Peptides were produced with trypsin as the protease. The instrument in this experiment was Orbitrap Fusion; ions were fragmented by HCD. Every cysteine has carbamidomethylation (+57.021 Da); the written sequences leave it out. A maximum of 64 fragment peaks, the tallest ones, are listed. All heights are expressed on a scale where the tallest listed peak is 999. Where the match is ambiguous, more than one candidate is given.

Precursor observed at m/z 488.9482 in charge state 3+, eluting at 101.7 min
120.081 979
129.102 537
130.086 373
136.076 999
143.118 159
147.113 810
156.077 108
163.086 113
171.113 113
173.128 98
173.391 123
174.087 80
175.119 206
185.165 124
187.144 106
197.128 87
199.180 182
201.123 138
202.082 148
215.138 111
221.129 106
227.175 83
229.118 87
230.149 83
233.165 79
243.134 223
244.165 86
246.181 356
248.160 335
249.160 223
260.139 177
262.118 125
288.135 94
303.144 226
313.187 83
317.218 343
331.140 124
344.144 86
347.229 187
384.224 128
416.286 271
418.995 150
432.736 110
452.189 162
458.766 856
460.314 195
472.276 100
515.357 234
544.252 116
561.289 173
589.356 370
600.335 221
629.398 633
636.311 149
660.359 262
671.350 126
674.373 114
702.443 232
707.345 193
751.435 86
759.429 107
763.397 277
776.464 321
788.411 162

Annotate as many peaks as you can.
y1 (147.113), y2 (248.160), y3 (347.229), y4 (460.314), y5 (589.356), y6 (702.443), b4 (472.276), b5 (600.335), b6 (763.397), y1-H2O (129.102), y1-NH3 (130.086), y2-H2O (230.149), y11-NH3²⁺ (660.359), Y immonium (136.076)

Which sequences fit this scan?
KLTEQYLELVTK - confident, 99%